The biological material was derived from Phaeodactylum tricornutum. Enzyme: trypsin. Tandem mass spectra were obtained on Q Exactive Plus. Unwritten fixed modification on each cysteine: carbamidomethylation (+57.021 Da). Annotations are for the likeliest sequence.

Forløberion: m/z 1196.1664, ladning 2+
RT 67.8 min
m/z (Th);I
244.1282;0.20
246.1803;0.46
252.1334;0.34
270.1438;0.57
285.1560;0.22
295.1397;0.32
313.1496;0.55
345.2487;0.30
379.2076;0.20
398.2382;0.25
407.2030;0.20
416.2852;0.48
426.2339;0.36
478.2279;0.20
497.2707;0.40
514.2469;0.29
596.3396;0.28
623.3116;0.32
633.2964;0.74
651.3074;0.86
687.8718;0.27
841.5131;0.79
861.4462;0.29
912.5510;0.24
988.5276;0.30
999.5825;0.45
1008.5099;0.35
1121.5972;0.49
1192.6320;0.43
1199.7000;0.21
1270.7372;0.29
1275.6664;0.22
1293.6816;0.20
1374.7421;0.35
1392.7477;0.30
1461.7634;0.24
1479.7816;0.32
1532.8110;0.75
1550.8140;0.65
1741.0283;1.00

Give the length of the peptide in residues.
A total of 23 residues.

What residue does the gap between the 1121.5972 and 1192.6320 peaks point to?
The spacing comes out at 71.0348. That corresponds to alanine (A), residue mass 71.0371.

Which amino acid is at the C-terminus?
Lysine, K.

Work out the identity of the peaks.
ion	m/z
y_2	246.1803
y_3	345.2487
y_4	416.2852
y_8	841.5131
y_9	912.5510
y_10	999.5825
y_12	1199.7000
y_13	1270.7372
y_17	1741.0283
b_5	514.2469
b_6	651.3074
b_8	861.4462
b_9	1008.5099
b_10	1121.5972
b_11	1192.6320
b_12	1293.6816
b_13	1392.7477
b_14	1479.7816
b_15	1550.8140
b_19++	988.5276
b_6-H2O	633.2964
b_12-H2O	1275.6664
b_13-H2O	1374.7421
b_13-H2O++	687.8718
b_14-H2O	1461.7634
b_15-H2O	1532.8110
a_6	623.3116
internal TPA-H2O	252.1334
internal TPA	270.1438
internal PTN-H2O	295.1397
internal PTN	313.1496
internal NIAV	398.2382
internal PATH	407.2030
internal PTNI	426.2339
internal PTNIA	497.2707
internal PTNIAV	596.3396

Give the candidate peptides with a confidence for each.
(ac)-TTPATHPIFLATVSAPTNIAVVK
Est. probability: 99%